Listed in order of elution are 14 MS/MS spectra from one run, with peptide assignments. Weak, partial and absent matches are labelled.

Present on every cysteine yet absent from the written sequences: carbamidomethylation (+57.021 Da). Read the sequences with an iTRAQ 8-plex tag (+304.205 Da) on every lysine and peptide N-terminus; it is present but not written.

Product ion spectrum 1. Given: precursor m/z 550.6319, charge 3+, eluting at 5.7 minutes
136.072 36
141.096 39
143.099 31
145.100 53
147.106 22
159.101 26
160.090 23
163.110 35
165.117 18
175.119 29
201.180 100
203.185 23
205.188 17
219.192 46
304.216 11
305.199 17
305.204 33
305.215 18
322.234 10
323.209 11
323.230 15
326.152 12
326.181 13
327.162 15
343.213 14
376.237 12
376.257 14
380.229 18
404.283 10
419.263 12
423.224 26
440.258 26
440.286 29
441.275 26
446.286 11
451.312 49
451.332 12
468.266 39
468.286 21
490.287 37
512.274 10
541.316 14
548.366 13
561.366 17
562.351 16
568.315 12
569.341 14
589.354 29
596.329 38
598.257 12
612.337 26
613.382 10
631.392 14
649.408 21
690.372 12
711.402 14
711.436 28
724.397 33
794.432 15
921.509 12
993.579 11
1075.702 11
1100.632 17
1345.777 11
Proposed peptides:
- YQQSQVATPPAR, confident, 99%
Fragment ions:
- 175.119: y(1)
- 326.181: y(3)-17
- 343.213: y(3)
- 440.258: y(4)
- 440.286: a(1)
- 541.316: y(5)
- 596.329: b(2)
- 612.337: y(6)
- 711.402: y(7)
- 724.397: b(3)

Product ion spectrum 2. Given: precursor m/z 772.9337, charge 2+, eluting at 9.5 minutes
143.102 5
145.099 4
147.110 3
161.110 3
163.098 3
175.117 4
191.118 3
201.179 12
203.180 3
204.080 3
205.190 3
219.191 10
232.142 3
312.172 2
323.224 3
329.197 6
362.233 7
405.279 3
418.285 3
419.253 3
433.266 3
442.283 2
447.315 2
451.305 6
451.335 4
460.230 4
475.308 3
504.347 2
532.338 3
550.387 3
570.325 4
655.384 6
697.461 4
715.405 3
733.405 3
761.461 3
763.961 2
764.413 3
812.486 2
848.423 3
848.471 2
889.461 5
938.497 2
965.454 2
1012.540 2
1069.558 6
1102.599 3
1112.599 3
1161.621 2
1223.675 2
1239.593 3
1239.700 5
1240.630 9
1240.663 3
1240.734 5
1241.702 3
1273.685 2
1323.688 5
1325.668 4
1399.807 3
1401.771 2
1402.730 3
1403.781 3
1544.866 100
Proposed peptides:
- GAHYDFVK, probable, 90%
Fragment ions:
- 362.233: b(1)
- 405.279: a(2)
- 433.266: b(2)
- 550.387: y(2)
- 570.325: b(3)
- 697.461: y(3)
- 733.405: b(4)
- 764.413: parent-17^2+
- 812.486: y(4)
- 848.423: b(5)
- 1112.599: y(6)
- 1544.866: parent

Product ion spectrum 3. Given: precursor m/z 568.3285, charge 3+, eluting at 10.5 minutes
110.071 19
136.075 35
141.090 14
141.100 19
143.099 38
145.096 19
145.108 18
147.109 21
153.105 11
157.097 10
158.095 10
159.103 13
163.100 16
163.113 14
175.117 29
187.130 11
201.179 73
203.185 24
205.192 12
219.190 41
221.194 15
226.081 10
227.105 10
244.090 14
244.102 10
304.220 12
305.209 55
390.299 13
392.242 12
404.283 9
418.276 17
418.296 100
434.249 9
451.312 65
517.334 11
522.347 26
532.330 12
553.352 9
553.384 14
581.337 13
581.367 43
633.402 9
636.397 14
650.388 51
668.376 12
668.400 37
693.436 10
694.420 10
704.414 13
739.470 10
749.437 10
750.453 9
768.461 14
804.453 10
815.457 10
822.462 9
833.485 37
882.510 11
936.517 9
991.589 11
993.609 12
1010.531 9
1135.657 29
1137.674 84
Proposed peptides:
- IYSVNEGNAK, confident, 99%
Fragment ions:
- 136.075: imm(Y)
- 390.299: a(1)
- 418.296: b(1)
- 451.312: y(1)
- 522.347: y(2)
- 581.367: b(2)
- 636.397: y(3)
- 650.388: b(3)-18
- 668.400: b(3)
- 749.437: b(4)-18
- 804.453: y(5)-18
- 822.462: y(5)
- 936.517: y(6)
- 1010.531: b(6)

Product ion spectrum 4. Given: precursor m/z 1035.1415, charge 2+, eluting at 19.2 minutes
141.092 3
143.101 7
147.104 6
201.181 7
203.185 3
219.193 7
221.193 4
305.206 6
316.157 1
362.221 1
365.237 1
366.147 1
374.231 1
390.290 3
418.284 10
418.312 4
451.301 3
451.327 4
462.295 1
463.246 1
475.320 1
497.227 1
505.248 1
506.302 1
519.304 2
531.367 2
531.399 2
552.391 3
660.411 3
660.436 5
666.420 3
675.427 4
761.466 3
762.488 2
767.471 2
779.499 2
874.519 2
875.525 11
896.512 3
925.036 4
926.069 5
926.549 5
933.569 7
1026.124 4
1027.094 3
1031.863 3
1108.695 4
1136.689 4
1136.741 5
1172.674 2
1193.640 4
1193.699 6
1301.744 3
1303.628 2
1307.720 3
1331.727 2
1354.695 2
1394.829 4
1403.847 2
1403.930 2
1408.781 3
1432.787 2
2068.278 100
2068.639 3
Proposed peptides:
- ITRPPGPIPGINTK, probable, 90%
Fragment ions:
- 451.327: y(1)
- 666.420: y(3)
- 767.471: y(12)-17^2+
- 779.499: y(4)
- 933.569: y(6)
- 1026.124: parent-18^2+
- 1136.689: b(8)
- 1394.829: y(11)
- 1403.847: b(11)

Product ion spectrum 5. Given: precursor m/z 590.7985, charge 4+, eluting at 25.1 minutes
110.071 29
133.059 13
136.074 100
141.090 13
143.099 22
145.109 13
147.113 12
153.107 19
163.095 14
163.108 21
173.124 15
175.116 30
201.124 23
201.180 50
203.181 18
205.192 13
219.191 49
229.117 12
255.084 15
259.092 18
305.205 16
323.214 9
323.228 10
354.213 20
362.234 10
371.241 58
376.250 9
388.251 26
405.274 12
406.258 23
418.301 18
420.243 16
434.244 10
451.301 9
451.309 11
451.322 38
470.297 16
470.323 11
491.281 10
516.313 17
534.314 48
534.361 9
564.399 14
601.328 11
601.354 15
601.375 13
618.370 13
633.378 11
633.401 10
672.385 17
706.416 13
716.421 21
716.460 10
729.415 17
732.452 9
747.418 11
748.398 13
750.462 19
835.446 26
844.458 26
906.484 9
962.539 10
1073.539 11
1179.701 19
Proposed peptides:
- TQVTVEYYNDNGAMVPVR, confident, 99%
Fragment ions:
- 136.074: imm(Y)
- 175.116: y(1)
- 354.213: y(3)-17
- 371.241: y(3)
- 406.258: b(1)
- 516.313: b(2)-18
- 534.314: b(2)
- 601.354: y(5)
- 633.378: b(3)
- 672.385: y(6)
- 716.421: b(4)-18
- 729.415: y(7)
- 962.539: b(6)

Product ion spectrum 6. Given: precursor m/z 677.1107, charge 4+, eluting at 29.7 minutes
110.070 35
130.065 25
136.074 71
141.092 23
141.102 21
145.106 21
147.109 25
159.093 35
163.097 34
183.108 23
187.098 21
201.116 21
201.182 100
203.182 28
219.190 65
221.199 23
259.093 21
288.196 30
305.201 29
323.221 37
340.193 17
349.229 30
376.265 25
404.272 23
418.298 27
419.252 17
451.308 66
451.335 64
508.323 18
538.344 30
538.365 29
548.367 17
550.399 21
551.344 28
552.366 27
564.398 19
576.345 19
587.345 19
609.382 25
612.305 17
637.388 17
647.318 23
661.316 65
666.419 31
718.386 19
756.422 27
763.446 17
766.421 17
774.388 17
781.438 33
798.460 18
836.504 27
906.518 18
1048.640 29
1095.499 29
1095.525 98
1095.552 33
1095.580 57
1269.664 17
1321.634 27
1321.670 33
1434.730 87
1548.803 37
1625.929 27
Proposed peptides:
- RDGYPSDPELIYLTDGASK, probable, 90%
Fragment ions:
- 136.074: imm(Y)
- 305.201: y(3)^2+
- 538.344: y(2)
- 576.345: b(2)
- 609.382: y(3)
- 661.316: b(9)^2+
- 666.419: y(4)
- 781.438: y(5)
- 1095.525: b(7)
- 1321.634: b(9)
- 1434.730: b(10)

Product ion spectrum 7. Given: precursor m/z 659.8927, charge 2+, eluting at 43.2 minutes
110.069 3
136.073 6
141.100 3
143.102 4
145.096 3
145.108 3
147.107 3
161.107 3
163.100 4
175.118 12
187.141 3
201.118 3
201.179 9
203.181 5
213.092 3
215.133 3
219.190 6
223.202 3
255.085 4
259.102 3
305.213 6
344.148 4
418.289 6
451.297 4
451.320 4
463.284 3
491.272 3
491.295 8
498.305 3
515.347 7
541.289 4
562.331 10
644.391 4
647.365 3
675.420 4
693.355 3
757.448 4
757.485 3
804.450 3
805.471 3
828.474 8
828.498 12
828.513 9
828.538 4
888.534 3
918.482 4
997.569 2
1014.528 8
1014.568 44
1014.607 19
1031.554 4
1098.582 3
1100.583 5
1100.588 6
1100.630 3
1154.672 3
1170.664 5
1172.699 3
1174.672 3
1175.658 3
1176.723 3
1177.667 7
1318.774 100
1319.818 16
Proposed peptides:
- WAIENLIR, confident, 99%
Fragment ions:
- 175.118: y(1)
- 305.213: tag ion
- 491.295: b(1)
- 498.305: y(4)-17
- 562.331: b(2)
- 675.420: b(3)
- 757.448: y(6)
- 804.450: b(4)
- 828.498: y(7)
- 918.482: b(5)
- 1014.568: b(6)-17
- 1318.774: parent

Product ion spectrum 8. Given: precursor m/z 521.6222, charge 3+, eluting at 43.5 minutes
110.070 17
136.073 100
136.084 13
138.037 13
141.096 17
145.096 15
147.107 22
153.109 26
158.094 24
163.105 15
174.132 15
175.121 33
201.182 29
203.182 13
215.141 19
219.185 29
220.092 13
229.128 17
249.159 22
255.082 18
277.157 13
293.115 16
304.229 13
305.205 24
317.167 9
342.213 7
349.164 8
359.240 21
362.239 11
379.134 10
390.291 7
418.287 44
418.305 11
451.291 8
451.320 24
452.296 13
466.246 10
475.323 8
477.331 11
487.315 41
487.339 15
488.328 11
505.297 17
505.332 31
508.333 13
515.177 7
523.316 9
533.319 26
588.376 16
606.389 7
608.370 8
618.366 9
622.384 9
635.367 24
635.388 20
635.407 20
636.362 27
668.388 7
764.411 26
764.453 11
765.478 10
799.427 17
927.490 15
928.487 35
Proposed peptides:
- LSMYEIYIAR, confident, 99%
Fragment ions:
- 136.073: imm(Y)
- 158.094: y(1)-17
- 175.121: y(1)
- 229.128: y(2)-17
- 342.213: y(3)-17
- 359.240: y(3)
- 418.305: b(1)
- 477.331: a(2)
- 487.315: b(2)-18
- 505.332: b(2)
- 608.370: a(3)
- 618.366: b(3)-18
- 635.388: y(5)
- 636.362: b(3)
- 799.427: b(4)
- 927.490: y(7)
- 928.487: b(5)

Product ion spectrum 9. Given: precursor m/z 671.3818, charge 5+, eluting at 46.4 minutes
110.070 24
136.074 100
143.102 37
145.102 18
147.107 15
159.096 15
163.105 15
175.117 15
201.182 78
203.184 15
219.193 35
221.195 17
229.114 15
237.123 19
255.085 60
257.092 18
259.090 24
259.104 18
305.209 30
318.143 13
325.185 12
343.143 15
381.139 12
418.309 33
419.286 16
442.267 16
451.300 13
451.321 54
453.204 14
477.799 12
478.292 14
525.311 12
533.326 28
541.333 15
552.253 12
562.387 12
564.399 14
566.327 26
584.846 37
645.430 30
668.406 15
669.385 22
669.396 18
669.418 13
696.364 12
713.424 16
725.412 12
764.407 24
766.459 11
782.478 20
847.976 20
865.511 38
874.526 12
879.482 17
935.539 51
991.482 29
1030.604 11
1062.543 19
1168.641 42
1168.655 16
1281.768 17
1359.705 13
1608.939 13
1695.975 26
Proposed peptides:
- HVQLTAVDLITYSSADGAEKPFLLR, probable, 90%
Fragment ions:
- 110.070: imm(H)
- 136.074: imm(Y)
- 175.117: y(1)
- 305.209: tag ion
- 442.267: b(1)
- 541.333: b(2)
- 584.846: b(8)^2+
- 669.396: b(3)
- 725.412: y(10)^2+
- 782.478: b(4)
- 847.976: y(13)^2+
- 865.511: b(5)-18
- 1168.655: b(8)
- 1281.768: b(9)

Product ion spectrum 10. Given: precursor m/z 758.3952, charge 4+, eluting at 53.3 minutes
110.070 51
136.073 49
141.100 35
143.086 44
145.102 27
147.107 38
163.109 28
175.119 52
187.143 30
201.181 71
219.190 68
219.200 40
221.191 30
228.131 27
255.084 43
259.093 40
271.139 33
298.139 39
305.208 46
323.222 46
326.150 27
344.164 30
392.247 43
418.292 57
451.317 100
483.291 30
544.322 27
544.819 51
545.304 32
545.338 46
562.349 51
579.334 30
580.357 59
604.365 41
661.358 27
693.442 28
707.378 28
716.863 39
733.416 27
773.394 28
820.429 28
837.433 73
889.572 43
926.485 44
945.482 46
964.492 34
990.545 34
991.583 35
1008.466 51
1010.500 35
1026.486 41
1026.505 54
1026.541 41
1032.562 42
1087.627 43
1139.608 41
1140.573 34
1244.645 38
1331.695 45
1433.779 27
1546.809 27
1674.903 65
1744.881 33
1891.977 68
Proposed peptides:
- SLGFDDSLFAGAITSGELTHQYLQR, confident, 99%
Fragment ions:
- 110.070: imm(H)
- 136.073: imm(Y)
- 175.119: y(1)
- 392.247: b(1)
- 562.349: b(3)
- 579.334: y(4)
- 707.378: y(5)
- 716.863: y(12)^2+
- 773.394: y(13)^2+
- 837.433: y(15)^2+
- 945.482: y(7)
- 1026.505: b(7)
- 1139.608: b(8)
- 1244.645: y(10)
- 1331.695: y(11)
- 1744.881: y(16)
- 1891.977: y(17)

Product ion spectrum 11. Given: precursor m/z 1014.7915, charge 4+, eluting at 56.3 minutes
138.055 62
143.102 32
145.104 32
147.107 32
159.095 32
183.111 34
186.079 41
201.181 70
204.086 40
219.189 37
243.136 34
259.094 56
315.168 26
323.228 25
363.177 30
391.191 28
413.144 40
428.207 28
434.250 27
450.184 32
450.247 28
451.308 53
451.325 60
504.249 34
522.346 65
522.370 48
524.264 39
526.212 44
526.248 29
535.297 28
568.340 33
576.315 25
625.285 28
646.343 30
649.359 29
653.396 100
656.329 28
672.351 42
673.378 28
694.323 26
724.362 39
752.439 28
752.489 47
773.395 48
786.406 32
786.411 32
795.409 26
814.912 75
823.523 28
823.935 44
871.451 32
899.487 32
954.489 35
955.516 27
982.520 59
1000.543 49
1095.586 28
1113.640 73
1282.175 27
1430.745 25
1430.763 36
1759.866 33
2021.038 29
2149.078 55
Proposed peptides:
- ETHNLTLSTEDTLFGGQVSNLQVAELMAVMAK, probable, 90%
Fragment ions:
- 315.168: QVS internal
- 434.250: b(1)
- 450.247: b(5)^2+
- 451.325: y(1)
- 522.346: y(2)
- 535.297: b(2)
- 653.396: y(3)
- 672.351: b(3)
- 773.395: b(11)^2+
- 786.406: b(4)
- 814.912: b(12)-18^2+
- 871.451: b(13)-18^2+
- 899.487: b(5)
- 982.520: b(6)-18
- 1000.543: b(6)
- 1113.640: b(7)
- 1430.745: b(10)
- 2021.038: b(16)
- 2149.078: b(17)

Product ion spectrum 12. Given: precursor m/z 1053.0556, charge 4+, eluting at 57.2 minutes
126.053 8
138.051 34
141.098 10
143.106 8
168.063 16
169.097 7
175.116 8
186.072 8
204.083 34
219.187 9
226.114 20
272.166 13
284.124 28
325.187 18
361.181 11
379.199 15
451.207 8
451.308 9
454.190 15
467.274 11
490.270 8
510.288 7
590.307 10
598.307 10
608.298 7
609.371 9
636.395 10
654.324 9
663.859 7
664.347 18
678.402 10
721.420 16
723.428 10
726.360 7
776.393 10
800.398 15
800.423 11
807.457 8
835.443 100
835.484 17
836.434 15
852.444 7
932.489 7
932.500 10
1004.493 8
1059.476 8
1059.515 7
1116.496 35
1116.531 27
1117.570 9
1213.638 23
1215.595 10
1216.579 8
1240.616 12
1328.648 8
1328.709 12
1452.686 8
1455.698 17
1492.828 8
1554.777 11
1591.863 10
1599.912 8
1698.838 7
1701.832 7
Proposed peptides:
- ESSLNPPTTIVSIALGSNDVQEPQVLVGGSDFYAFPR, probable, 90%
Fragment ions:
- 175.116: y(1)
- 272.166: y(2)
- 490.270: y(4)
- 510.288: PPTTI internal
- 590.307: b(3)-18
- 608.298: y(11)^2+
- 800.398: y(6)
- 835.443: b(5)
- 932.500: b(6)
- 1059.476: y(9)
- 1116.496: y(10)
- 1213.638: b(9)-18
- 1328.648: y(12)

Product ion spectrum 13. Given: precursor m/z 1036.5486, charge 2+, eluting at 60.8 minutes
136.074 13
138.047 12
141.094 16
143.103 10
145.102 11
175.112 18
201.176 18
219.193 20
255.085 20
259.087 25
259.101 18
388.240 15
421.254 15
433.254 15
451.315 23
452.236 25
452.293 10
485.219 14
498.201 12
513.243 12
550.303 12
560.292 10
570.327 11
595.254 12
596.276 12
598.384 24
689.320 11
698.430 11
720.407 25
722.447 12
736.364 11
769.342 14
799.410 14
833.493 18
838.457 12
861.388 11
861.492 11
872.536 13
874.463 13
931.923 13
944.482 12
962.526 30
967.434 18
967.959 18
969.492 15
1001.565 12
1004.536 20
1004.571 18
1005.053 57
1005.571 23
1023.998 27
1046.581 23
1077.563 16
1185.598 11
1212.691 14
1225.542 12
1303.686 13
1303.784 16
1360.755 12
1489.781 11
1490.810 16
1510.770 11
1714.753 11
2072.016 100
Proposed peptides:
- M(+15.99)MWLIDELGIEVFR, likely, 65%
- MM(+15.99)WLIDELGIEVFR, unlikely, 25%
Fragment ions (best match):
- 421.254: y(3)
- 550.303: y(4)
- 720.407: y(6)
- 833.493: y(7)
- 962.526: y(8)
- 1077.563: y(9)
- 1489.781: y(12)

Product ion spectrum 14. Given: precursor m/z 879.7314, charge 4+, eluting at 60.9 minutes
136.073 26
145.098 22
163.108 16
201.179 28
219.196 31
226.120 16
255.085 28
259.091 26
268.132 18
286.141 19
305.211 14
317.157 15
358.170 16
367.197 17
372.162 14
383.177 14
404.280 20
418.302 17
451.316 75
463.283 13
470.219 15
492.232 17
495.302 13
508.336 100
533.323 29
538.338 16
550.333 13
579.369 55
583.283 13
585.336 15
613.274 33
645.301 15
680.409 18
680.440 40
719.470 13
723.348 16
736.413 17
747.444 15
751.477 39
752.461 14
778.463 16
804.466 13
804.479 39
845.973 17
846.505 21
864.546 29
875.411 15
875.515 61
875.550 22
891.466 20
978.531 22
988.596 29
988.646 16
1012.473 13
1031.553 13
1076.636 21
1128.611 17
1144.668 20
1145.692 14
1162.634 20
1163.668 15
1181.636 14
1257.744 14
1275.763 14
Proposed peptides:
- VETLGAISSLAENTSPSTVFDEVLATAGK, probable, 90%
Fragment ions:
- 286.141: TSP internal
- 305.211: tag ion
- 404.280: b(1)
- 451.316: y(1)
- 508.336: y(2)
- 533.323: b(2)
- 579.369: y(3)
- 747.444: b(4)
- 804.479: b(5)
- 864.546: y(6)
- 875.515: b(6)
- 988.596: b(7)
- 1144.668: b(9)-18
- 1257.744: b(10)-18
- 1275.763: b(10)

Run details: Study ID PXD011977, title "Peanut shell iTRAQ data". The origin of the sample is Arachis hypogaea. Proteomic identification and quantitation of peanut shells under different treatment conditions. Samples were iTRAQ-labelled, pooled into two multiplexed sets, and each set was separated into high-pH reversed-phase fractions analysed by LC-MS/MS. Recorded for this sample: run type: fraction series; material: shell; extract: high-pH reversed-phase peptide fraction; itraq channels: mixed treatment conditions. Digestion of the proteins employed trypsin. Instrument: TripleTOF 5600.